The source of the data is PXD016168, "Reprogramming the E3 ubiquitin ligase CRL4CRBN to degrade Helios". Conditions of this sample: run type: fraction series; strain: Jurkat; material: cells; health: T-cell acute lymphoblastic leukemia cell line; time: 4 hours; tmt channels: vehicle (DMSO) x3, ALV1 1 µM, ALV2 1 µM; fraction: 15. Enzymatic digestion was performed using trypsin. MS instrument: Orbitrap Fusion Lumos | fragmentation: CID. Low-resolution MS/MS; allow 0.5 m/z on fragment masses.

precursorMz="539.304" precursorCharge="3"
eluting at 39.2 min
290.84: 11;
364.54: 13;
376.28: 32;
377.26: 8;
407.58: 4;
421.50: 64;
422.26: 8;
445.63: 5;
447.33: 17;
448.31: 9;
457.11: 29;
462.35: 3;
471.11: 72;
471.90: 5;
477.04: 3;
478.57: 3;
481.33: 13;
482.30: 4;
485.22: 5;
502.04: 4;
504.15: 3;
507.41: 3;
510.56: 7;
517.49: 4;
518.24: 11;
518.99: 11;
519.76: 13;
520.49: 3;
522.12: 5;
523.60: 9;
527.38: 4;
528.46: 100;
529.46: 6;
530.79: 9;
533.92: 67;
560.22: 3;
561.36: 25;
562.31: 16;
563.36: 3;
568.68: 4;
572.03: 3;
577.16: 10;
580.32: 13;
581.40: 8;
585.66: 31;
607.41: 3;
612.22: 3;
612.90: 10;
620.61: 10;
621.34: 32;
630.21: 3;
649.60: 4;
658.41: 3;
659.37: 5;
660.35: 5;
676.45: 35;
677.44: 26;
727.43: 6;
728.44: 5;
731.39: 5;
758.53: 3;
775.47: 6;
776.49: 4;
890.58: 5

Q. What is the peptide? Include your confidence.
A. (tmt)-NHVFNVDNAK(tmt)
Match confidence: 99%
Other contenders: none found

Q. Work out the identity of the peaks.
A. 376.28: y1; 447.33: y2; 561.36: y3; 676.45: y4; 775.47: y5; 518.99: y7^2; 481.33: b2; 580.32: b3; 290.84: b3^2; 727.43: b4; 364.54: b4^2; 421.50: b5^2; 471.11: b6^2; 528.46: b7^2; 585.66: b8^2; 658.41: y4-18; 659.37: y4-17; 519.76: b7-17^2 or b7-18^2; 377.26: y1+i; 482.30: b2+i

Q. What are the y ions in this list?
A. y1, y2, y3, y4, y5 and y7.

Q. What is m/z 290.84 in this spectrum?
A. The m/z 290.84 peak is b3^2, meaning the first 3 residues (NHV), charge 2+.

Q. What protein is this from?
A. Serine/threonine-protein kinase SMG1 (SMG1, Q96Q15), residues 599 to 608.